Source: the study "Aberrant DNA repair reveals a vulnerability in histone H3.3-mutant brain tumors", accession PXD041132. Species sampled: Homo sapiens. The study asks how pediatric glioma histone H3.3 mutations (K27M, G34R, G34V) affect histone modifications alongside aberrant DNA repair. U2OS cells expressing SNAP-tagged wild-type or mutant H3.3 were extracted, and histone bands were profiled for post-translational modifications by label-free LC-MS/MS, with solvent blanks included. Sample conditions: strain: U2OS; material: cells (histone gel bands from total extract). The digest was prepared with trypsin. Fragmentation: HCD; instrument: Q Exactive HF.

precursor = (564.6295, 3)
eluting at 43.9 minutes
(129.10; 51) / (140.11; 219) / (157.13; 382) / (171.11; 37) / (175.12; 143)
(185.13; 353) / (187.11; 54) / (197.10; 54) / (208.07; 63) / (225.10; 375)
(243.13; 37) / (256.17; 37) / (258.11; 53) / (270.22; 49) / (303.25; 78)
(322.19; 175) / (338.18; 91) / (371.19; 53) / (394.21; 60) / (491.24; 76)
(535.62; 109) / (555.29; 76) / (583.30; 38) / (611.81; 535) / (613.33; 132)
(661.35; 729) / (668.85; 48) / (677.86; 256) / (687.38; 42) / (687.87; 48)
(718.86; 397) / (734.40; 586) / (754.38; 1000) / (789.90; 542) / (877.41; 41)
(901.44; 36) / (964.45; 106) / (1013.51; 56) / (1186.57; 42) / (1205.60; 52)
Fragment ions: 175.12 y1+, 322.19 y2+, 491.24 y8++, 583.30 y9++, 611.81 y10++, 661.35 y11++, 718.86 y12++, 754.38 y13++, 789.90 y14++, 185.13 b2+, 256.17 b3+, 371.19 b4+, 877.41 y7-NH3+, 964.45 y8-NH3+, 1205.60 y10-NH3+, 157.13 a2+, 258.11 int AAD
Candidate: LAADVGK(prop)SGTEREFR, high
Mods: propionylation on K7
Chemical formula: C72H118N22O25
Monoisotopic mass: 1690.8638 Da
Bonds covered: 9 of 14
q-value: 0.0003
Protein's organism: Homo sapiens
Order taken from the database: S8-E13